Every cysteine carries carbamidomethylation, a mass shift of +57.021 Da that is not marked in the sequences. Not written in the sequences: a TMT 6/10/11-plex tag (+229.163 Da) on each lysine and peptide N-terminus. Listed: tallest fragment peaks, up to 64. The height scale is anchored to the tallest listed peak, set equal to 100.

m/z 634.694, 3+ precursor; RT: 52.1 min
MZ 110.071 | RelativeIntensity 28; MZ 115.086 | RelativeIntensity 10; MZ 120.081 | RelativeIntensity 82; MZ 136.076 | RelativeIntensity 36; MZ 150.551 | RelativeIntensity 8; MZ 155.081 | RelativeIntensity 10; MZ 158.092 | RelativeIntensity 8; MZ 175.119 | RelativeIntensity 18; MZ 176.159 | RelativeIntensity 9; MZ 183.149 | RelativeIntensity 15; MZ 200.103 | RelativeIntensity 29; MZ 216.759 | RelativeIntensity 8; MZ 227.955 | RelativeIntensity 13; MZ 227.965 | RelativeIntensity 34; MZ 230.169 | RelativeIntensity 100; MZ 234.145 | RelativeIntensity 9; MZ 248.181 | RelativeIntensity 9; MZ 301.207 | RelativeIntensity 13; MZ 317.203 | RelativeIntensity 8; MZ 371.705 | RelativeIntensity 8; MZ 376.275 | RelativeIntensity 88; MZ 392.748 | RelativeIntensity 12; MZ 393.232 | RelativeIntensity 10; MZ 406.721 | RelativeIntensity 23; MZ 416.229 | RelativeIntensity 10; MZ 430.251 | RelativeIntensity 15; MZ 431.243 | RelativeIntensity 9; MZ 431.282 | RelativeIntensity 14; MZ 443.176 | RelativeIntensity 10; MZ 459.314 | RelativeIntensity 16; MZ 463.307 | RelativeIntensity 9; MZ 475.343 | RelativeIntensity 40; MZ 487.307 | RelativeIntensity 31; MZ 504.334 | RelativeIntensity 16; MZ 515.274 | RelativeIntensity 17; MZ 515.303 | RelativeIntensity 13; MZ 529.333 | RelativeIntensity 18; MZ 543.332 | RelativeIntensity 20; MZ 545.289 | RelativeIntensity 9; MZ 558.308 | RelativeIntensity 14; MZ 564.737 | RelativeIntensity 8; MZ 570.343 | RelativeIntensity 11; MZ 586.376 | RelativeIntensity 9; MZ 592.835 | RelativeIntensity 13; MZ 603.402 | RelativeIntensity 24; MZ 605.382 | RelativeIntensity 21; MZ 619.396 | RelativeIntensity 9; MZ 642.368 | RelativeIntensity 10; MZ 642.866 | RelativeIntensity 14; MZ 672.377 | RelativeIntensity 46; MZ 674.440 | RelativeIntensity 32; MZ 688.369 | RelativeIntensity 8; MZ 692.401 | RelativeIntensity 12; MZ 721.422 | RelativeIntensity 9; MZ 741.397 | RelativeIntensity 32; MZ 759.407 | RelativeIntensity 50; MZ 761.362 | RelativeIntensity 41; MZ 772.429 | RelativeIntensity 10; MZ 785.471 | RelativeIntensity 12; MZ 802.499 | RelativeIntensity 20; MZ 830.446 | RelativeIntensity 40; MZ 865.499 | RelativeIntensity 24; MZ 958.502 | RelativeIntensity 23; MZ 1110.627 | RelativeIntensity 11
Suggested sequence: AELESAQAAQAQVK
Probability correct: 99%
Modified residues: only the fixed ones | Share of listed intensity explained: 42% | Cleavages seen: 12 of 13 | Protein match: N(Alpha)-acetyltransferase 15/16, isoform A (Naa15-16, Q9VWI2) | Residues: 609-622 | Order taken from the database: none
Assignments: {"230.169": "whole tag", "376.275": "y1", "759.407": "b5", "672.377": "b4", "475.343": "y2", "830.446": "b6", "741.397": "b5-H2O", "674.440": "y4", "603.402": "y3", "958.502": "b7", "543.332": "b3", "802.499": "y5", "430.251": "b2", "301.207": "b1", "785.471": "y5-NH3", "586.376": "y3-NH3"}

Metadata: Biological source: Drosophila melanogaster. Sample details: material: embryos; time: 18-24 h after egg laying; extract: anti-HA immunoprecipitation; mixed conditions: BRWD3-HA IP and Oregon-R control IP, 3 replicates each. The protein sample was treated with trypsin for digestion. Instrument: Orbitrap Fusion; fragmentation: HCD.